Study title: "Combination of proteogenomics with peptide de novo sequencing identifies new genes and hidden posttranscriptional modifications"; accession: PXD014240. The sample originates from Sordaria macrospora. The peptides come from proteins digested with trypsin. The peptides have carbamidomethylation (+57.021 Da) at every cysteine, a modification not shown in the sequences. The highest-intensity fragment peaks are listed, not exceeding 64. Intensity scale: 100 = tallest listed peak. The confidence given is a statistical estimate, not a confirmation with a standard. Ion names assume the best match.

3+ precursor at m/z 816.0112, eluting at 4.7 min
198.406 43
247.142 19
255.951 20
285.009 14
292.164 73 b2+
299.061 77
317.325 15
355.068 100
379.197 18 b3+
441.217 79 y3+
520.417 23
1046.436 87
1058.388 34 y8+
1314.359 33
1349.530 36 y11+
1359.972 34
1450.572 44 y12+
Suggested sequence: YKSVADM(ox)GQTGPHEEDEDHER
Conf.: highly likely
Modifications: oxidation on M7
Theoretical neutral mass: 2445.0139 Da
Mass error: -0.9 ppm
Explained intensity: 38%
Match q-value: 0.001
Protein's organism: Sordaria macrospora
Observed mass: 2445.012 Da